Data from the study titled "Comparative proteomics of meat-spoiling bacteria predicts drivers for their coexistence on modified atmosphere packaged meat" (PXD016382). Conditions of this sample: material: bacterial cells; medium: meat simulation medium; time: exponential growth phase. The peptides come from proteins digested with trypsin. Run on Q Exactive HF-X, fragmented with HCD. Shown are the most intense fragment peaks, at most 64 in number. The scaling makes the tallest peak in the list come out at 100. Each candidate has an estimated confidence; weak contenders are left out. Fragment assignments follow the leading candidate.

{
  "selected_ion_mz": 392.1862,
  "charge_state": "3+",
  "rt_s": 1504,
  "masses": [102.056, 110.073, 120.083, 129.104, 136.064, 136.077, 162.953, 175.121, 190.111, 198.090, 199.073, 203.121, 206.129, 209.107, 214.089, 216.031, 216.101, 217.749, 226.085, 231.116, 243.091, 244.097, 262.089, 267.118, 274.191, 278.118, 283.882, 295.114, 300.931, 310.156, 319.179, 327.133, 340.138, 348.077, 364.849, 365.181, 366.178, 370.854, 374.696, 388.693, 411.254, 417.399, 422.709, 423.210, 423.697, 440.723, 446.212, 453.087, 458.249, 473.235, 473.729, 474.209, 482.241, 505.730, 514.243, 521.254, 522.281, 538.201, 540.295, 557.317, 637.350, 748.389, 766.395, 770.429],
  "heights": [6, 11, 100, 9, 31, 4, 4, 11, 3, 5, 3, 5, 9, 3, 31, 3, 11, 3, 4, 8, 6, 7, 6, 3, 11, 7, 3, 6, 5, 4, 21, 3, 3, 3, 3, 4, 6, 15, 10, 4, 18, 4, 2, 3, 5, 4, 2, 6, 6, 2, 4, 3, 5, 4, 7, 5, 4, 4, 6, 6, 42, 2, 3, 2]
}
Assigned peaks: E immonium = 102.056 | H immonium = 110.073 | F immonium = 120.083 | y1 = 175.121 | y3^2+ = 206.129 | int(NE-CO) = 216.101 | int(NE-H2O) = 226.085 | b2-CH4SO = 231.116 | int(NE) = 244.097 | int(M[+15.9949]N) = 262.089 | a2 = 267.118 | y2 = 274.191 | b2 = 295.114 | y5^2+ = 319.179 | precursor-CH4SO^3+ = 370.854 | y6-H2O^2+ = 374.696 | y3 = 411.254 | y7^2+ = 440.723 | y8-CH4SO^2+ = 482.241 | y8-NH3^2+ = 505.730 | y8^2+ = 514.243 | y4-H2O = 522.281 | b4 = 538.201 | y4 = 540.295 | y5 = 637.350 | y6-H2O = 748.389 | y6 = 766.395
Hits:
#1 FM[+15.9949]NEPEHVR	secure
Modifications: oxidation on M2 | Formula: C50H75N15O16S | Calculated mass: 1173.5237 Da | Error: +11.1 ppm | Share of listed intensity explained: 62% | Cleavages seen: 8 of 8 | From protein: DEAD-box ATP-dependent RNA helicase CshA (cshA, A0AAW9JPV5) | Position in protein: 195-203 | Organism: Carnobacterium maltaromaticum | Order taken from the database: none